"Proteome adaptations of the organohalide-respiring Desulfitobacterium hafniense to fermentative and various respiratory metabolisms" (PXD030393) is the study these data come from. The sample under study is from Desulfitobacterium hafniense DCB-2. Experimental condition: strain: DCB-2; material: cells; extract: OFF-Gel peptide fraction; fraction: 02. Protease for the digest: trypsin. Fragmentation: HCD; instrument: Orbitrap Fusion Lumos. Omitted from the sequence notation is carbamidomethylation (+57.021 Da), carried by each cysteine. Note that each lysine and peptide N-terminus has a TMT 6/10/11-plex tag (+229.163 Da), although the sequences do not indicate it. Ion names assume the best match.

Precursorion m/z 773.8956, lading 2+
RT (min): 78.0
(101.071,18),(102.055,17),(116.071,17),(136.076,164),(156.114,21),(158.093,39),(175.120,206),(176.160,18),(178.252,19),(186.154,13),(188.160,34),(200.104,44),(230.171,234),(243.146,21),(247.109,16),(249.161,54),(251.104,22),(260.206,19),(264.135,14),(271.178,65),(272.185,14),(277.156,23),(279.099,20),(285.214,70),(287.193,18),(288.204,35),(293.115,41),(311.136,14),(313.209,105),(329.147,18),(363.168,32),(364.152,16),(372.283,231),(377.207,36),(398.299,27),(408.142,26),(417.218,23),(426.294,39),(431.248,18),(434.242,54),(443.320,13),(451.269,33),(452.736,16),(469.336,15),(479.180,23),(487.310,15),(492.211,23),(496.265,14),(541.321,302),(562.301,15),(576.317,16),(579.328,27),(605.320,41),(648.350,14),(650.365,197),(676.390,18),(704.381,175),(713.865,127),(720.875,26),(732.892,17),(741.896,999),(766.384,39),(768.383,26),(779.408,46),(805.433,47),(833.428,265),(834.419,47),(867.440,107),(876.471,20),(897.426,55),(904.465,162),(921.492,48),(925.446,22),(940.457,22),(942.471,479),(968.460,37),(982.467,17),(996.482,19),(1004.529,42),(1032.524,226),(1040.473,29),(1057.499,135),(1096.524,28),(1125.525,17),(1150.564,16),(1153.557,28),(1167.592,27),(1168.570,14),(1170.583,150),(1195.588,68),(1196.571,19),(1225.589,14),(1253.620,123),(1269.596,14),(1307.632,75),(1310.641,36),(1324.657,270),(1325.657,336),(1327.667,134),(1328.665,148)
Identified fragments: prec-CH4SO^2 (741.896), y7 (942.471), b3-CH4SO (541.321), b5-CH4SO (833.428), intact tag (230.171), b7-CH4SO (1032.524), y1 (175.120), y5 (650.365), b4-CH4SO (704.381), immonium Y (136.076), b6-CH4SO (904.465), y9 (1170.583), y8 (1057.499), b8-CH4SO (1195.588), y2-NH3 (271.178), b5 (897.426), y3-NH3 (434.242), y6 (779.408), b3 (605.320), b2-CH4SO (426.294), y1-NH3 (158.093), b6 (968.460), b1 (377.207), y2 (288.204), y3 (451.269), AQY internal (363.168), y8-NH3 (1040.473), y9-NH3 (1153.557), b7 (1096.524), y4 (579.328), b4 (768.383), DYE internal (408.142), DYEA internal (479.180), YEAQ internal (492.211), y7-NH3 (925.446), EAQ internal (329.147), immonium Q (101.071), immonium E (102.055), YEA internal (364.152), y4-NH3 (562.301), EAQ-H2O internal (311.136)
Ranking:
- M(ox)IDYEAQYIR: firm, 99%
Modifications: oxidation on M1 | Chemical formula: C66[13C]4H108N15[15N]O21S | Error: +4.3 ppm | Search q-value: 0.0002 | Source protein: Cephalosporin hydroxylase (Dhaf_4184, B8FTV0) | Location: 1-10 | Neutral mass: 1545.777 Da